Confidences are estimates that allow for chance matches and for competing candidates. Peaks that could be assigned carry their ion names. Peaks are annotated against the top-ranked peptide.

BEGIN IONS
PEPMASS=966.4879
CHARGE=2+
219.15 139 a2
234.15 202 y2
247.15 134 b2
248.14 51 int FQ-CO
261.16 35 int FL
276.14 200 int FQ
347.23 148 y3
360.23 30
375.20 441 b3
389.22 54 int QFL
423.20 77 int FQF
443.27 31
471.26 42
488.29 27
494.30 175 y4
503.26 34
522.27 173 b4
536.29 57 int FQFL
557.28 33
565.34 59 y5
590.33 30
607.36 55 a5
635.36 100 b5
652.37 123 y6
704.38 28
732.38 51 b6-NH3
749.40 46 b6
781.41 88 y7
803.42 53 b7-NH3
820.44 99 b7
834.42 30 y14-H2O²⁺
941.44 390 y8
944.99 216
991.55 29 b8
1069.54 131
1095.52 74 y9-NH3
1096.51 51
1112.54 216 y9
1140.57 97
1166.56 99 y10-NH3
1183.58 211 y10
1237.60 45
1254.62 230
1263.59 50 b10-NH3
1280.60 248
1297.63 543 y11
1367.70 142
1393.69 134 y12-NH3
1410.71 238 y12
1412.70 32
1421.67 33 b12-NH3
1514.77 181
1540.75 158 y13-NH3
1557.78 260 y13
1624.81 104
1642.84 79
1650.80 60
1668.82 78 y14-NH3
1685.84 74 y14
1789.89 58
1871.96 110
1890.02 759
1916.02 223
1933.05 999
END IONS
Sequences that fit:
1) VFQFLNAK(+43.01)C(+57.02)ESAFLSK: 0.90
Modifications: carbamylation on K8 and carbamidomethylation on C9
Theoretical neutral mass: 1930.9611 Da
Precursor mass error: +0.1 ppm
Cleavages seen: 13 of 15
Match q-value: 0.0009
From protein: Large ribosomal subunit protein eL24 (RPL24, P83731)
Residues: 28-43
Organism: Homo sapiens
Neutral mass: 1930.961 Da
Order not fixed by the main ion series: V1-F2, S15-K16

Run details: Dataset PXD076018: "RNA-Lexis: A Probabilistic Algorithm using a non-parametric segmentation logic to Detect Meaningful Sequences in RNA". Sample source (organism): Homo sapiens. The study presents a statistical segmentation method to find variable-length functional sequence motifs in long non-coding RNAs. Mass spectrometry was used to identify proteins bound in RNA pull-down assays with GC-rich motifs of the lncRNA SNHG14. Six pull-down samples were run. The digest was prepared with trypsin. The data come from Orbitrap Exploris 480. These are deconvoluted peaks, so an ion of higher charge, the precursor included, can appear at its 1+ m/z.